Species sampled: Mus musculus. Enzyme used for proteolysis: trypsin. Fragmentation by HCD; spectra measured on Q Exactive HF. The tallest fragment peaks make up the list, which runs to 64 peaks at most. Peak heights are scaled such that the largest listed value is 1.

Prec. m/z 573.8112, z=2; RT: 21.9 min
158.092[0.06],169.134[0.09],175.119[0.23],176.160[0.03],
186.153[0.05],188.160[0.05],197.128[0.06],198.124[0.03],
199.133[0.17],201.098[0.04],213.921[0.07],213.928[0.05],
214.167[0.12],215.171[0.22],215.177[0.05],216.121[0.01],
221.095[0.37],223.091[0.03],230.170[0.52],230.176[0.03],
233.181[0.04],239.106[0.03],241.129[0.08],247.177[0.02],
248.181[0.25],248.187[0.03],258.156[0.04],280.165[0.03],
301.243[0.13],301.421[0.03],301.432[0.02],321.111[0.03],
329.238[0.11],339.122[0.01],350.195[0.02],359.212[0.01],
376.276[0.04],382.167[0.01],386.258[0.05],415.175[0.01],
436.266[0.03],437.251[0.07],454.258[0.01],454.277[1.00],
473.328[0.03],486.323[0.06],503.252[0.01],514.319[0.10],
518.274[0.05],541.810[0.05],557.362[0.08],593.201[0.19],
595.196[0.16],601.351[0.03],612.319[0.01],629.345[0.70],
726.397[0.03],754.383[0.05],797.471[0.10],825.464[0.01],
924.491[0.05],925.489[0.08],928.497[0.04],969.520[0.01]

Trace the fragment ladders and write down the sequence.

The 2+ precursor ion, m/z 573.8112, has neutral mass 1145.608 Da.

b fragments, read from the N-terminus, starting with one proton (1.007):
b1 329.238: +328.231 = V with the terminal +229.16
b2 386.258: +57.020 = G
b3 514.319: +128.061 = Q
b4 629.345: +115.026 = D
b5 726.397: +97.052 = P
b6 825.464: +99.067 = V
Last b ion to whole peptide (MH+, less water): 303.14 = maybe M(+15.99) + R; order not shown

These singly charged ions give only part of the sequence: (tmt)-VGQDPV{303.14}.

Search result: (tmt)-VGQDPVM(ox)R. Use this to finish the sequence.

303.14: M(ox)R, 303.137 by calculation
Peptide mass: 1145.607 Da (calculated).

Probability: 99%
Marked peaks:
| m/z | ion |
|---|---|
| 175.119 | y1 |
| 518.274 | y4 |
| 329.238 | b1 |
| 386.258 | b2 |
| 514.319 | b3 |
| 629.345 | b4 |
| 726.397 | b5 |
| 825.464 | b6 |
| 158.092 | y1-NH3 |
| 258.156 | y2-CH4SO |
| 454.277 | y4-CH4SO |
| 754.383 | y7-CH4SO |
| 612.319 | b4-NH3 |
| 301.243 | a1 |
| 486.323 | a3 |
| 601.351 | a4 |
| 797.471 | a6 |
| 541.810 | precursor-CH4SO^2 |
| 230.170 | cleaved tag |